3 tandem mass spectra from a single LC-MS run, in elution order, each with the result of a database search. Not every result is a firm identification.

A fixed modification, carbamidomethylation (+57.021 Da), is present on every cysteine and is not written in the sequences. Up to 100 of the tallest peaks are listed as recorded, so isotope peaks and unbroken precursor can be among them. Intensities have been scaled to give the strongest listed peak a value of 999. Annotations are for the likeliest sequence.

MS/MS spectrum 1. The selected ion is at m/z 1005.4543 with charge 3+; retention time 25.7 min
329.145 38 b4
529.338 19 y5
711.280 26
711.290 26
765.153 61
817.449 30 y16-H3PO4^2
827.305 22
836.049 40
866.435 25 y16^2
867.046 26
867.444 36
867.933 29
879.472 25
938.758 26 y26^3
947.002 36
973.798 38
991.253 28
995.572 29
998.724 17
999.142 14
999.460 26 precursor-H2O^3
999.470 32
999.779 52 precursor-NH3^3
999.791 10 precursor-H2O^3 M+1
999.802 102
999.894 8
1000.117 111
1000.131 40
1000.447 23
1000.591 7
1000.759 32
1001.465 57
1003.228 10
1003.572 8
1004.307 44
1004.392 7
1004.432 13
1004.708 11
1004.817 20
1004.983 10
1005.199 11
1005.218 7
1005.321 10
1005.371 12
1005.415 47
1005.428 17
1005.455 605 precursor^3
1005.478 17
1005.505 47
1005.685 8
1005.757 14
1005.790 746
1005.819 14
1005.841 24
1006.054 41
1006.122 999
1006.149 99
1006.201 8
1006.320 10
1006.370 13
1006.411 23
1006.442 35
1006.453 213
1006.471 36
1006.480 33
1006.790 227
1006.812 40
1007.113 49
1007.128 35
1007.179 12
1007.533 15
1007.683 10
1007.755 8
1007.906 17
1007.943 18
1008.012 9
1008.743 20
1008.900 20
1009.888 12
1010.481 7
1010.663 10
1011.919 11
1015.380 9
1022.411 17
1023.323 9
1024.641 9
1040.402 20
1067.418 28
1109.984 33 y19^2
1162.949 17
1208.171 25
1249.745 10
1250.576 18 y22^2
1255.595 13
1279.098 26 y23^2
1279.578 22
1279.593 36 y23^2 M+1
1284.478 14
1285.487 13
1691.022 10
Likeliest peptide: EAAGEGPALY[+79.9663]EDPPDQKTS[+79.9663]PSGKPATLK (confidence 40%); or EAAGEGPALY[+79.9663]EDPPDQKT[+79.9663]SPSGKPATLK (confidence 10%); or EAAGEGPALY[+79.9663]EDPPDQKTSPS[+79.9663]GKPATLK (confidence 5%)
The doubt is over which residue is modified.

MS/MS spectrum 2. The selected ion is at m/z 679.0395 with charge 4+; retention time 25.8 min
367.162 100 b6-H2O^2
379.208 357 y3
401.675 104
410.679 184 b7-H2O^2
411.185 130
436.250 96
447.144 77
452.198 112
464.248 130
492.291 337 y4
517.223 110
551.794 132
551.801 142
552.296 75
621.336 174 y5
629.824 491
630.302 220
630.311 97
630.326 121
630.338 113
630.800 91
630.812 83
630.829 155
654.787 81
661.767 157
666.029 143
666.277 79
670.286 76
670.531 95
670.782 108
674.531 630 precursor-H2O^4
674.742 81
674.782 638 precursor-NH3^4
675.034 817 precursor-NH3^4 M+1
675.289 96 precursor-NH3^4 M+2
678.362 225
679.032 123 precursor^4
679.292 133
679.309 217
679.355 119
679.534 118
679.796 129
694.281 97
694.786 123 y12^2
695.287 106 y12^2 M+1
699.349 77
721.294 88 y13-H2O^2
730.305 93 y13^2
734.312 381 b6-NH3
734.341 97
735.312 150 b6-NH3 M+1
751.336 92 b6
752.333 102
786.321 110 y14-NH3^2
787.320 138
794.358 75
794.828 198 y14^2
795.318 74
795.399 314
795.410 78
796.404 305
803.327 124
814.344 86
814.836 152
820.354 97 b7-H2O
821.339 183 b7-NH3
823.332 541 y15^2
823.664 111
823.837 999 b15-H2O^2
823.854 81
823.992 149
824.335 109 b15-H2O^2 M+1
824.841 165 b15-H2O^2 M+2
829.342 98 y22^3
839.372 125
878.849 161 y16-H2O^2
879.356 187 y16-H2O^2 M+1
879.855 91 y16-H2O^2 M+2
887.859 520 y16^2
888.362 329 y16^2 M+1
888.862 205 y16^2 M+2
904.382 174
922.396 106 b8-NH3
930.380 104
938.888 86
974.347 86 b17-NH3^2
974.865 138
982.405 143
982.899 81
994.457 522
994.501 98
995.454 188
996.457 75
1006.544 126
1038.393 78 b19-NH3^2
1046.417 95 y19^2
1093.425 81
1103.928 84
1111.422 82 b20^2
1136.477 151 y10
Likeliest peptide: QVQHEESTEGEADHSGY[+79.9663]AGELGFR (confidence 99%)
Mods: phosphorylation on Y17
Molecular formula: C110H162N33O46P
Cleavages seen: 12 of 23
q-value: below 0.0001
Stretches of unproven order: Q1-V2, Q3-E5, S7-T8, D13-H14, S15-G19, G22-R24

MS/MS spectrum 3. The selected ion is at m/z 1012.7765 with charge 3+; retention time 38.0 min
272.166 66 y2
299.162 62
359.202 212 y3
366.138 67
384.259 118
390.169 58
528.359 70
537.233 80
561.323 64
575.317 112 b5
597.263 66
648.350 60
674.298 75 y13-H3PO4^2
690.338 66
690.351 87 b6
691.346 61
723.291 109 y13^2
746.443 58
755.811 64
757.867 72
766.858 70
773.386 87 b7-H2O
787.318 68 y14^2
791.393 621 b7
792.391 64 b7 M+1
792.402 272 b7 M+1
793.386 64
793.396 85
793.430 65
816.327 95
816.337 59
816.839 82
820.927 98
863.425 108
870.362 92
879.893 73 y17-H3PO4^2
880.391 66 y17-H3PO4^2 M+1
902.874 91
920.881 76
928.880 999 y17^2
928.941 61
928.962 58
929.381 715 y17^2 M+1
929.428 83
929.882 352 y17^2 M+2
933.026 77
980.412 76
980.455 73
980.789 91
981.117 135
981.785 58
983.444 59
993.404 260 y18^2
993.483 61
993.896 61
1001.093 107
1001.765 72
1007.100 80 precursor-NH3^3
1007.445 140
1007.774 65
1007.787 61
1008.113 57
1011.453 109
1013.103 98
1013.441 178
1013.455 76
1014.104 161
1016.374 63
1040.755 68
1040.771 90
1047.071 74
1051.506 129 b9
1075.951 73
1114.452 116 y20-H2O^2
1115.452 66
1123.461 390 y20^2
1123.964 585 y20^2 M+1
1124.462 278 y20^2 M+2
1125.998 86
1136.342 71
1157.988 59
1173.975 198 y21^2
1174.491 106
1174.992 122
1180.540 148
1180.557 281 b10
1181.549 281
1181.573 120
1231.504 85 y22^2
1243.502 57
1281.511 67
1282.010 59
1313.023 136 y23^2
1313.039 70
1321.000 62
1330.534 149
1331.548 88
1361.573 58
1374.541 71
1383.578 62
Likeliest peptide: GIQLYDTPYEPEGQSVDS[+79.9663]DSESTVSPR (confidence 25%); or GIQLYDTPYEPEGQSVDSDSES[+79.9663]TVSPR (confidence 25%); or GIQLYDTPYEPEGQSVDSDS[+79.9663]ESTVSPR (confidence 20%); or GIQLYDTPYEPEGQS[+79.9663]VDSDSESTVSPR (confidence 10%)
The doubt is over which residue is modified.

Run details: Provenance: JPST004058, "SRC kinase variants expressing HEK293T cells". Sample organism: Homo sapiens. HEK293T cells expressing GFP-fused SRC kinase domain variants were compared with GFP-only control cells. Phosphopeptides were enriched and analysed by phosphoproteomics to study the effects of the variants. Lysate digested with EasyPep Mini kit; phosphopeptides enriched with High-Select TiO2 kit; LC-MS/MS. Digestion protease: trypsin.